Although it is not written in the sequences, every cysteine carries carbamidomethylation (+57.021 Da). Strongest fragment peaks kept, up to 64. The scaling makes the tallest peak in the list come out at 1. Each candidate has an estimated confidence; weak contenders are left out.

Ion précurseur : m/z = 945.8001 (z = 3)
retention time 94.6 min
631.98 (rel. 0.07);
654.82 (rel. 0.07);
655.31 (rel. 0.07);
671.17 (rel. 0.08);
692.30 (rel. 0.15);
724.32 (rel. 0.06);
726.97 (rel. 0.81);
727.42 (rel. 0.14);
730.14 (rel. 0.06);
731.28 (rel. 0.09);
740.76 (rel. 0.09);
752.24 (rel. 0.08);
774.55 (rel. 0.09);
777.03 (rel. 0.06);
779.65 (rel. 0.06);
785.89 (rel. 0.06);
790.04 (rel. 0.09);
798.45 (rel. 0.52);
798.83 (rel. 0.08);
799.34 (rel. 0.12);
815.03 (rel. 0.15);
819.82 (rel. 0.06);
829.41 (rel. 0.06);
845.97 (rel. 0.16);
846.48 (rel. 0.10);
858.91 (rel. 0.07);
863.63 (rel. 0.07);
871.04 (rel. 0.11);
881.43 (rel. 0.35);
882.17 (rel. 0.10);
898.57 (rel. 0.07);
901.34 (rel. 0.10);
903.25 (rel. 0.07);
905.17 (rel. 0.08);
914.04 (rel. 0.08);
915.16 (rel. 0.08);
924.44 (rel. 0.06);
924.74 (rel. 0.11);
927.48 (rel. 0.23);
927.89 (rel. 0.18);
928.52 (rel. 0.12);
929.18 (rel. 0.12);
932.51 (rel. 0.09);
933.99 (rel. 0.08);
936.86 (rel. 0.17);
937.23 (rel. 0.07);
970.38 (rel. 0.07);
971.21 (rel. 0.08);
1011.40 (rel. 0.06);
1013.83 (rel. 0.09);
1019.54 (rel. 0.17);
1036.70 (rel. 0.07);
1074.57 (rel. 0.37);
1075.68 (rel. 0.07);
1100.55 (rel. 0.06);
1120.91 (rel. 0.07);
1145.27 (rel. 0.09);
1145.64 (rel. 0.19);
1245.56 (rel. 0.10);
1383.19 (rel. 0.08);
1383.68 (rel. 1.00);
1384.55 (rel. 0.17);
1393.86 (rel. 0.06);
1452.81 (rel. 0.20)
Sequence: GLM(ox)LQSHEEDNLPPLAFEPGVAGAAQK - strong
Mods: oxidation on M3; Matched intensity: 53%; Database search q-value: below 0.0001; Protein: Mitochondrial import inner membrane translocase subunit Tim21 (AB1Y20_023676, A0AB34JEI2); Protein's organism: Prymnesium parvum; Order not fixed by the main ion series: G1-L12, P14-L15, P19-A24, A25-K27
Fragment ions:
* 1383.68 = b12
* 726.97 = y15^2+
* 798.45 = y9
* 1074.57 = y11
* 881.43 = b16^2+
* 927.48 = y10
* 1452.81 = y15
* 1145.64 = y12
* 1019.54 = b18^2+
* 1384.55 = b12 13C
* 845.97 = b15^2+
* 692.30 = b12^2+
* 1245.56 = b24^2+
* 740.76 = b13^2+
* 774.55 = y16-18^2+
* 1075.68 = y11 13C

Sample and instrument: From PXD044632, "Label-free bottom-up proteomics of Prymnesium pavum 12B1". The sample was obtained from Prymnesium parvum. Recorded for this sample: strain: 12B1; material: lyophilized cell pellet; extract: tryptic peptides (urea/SDS lysate). Enzyme: trypsin. MS instrument: Orbitrap Fusion | fragmentation: CID. MS2 resolution: low (0.5 m/z tolerance).